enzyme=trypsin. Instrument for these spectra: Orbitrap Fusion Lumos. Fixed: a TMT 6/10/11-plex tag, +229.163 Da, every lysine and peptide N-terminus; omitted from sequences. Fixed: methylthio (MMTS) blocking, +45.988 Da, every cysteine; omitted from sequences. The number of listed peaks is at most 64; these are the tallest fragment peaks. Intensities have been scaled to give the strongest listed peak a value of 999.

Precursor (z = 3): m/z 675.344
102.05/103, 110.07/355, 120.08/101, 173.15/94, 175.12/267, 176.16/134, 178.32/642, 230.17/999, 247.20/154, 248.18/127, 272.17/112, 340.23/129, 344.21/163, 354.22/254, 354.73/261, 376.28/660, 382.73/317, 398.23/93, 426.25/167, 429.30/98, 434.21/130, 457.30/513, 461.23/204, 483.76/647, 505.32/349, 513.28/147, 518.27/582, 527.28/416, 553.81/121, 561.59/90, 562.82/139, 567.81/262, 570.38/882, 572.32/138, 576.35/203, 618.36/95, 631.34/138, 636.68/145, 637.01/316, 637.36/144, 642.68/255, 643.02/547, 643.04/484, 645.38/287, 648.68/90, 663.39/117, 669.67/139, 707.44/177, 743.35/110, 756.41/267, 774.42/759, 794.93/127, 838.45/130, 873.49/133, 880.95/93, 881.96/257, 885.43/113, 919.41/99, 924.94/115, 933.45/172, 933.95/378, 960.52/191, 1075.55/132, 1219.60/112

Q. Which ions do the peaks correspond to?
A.
376.28: y1
505.32: y2
576.35: y3
743.35: y4
344.21: b1
457.30: b2
570.38: b3
707.44: b4
354.22: b4(2+)
382.73: b5(2+)
426.25: b6(2+)
483.76: b7(2+)
527.28: b8(2+)
645.38: y4-H3PO4
774.42: y5-H3PO4
873.49: y6-H3PO4
960.52: y7-H3PO4
1075.55: y8-H3PO4
1219.60: y10-H3PO4
518.27: b8-H2O(2+)
567.81: b9-H2O(2+)
429.30: a2
642.68: p-H3PO4(3+)
102.05: imm. E
110.07: imm. H
230.17: tag ion
643.02: p-H3PO4(3+) isotope

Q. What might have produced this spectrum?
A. NIIHGSDSVES[Phospho]AEK, 0.98

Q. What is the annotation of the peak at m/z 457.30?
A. Assignment for m/z 457.30: b2, i.e. the first 2 residues (NI), charge 1+.

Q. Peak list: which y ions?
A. y1, y2, y3 and y4.

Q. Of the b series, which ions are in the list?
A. b1, b2, b3, b4, b5, b6, b7 and b8.